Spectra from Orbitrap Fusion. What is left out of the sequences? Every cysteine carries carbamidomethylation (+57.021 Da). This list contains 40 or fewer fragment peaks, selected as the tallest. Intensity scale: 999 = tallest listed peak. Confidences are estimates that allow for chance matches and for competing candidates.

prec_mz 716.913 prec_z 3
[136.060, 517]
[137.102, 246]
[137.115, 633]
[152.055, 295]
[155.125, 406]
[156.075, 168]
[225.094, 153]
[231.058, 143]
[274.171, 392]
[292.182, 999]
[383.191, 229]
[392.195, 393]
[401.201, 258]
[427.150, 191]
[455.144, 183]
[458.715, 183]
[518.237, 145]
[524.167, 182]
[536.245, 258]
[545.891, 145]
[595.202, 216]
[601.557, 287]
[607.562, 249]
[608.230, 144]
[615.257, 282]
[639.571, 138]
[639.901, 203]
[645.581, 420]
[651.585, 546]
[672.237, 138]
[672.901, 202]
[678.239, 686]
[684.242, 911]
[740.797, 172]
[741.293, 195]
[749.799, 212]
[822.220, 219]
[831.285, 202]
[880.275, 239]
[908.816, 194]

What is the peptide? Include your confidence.
DDSHS(+79.97)AEDS(+79.97)EDEK(+8.01)EDHK(+8.01) [highly likely]; else DDS(+79.97)HSAEDS(+79.97)EDEK(+8.01)EDHK(+8.01) [less likely]

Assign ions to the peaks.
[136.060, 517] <unknown>
[137.102, 246] <unknown>
[137.115, 633] <y1-H2O>
[152.055, 295] <unknown>
[155.125, 406] <y1>
[156.075, 168] <unknown>
[225.094, 153] <int(SH)>
[231.058, 143] <b2>
[274.171, 392] <y2-H2O>
[292.182, 999] <y2>
[383.191, 229] <unknown>
[392.195, 393] <y6-H2O^2+>
[401.201, 258] <y6^2+>
[427.150, 191] <a4>
[455.144, 183] <b4>
[458.715, 183] <y7^2+>
[518.237, 145] <y4-H2O>
[524.167, 182] <b5-H3PO4>
[536.245, 258] <y4>
[545.891, 145] <unknown>
[595.202, 216] <b6-H3PO4>
[601.557, 287] <unknown>
[607.562, 249] <unknown>
[608.230, 144] <unknown>
[615.257, 282] <y10-H3PO4^2+>
[639.571, 138] <unknown>
[639.901, 203] <unknown>
[645.581, 420] <unknown>
[651.585, 546] <unknown>
[672.237, 138] <unknown>
[672.901, 202] <unknown>
[678.239, 686] <unknown>
[684.242, 911] <parent-H3PO4^3+>
[740.797, 172] <unknown>
[741.293, 195] <unknown>
[749.799, 212] <unknown>
[822.220, 219] <b7>
[831.285, 202] <unknown>
[880.275, 239] <b15-H3PO4^2+>
[908.816, 194] <unknown>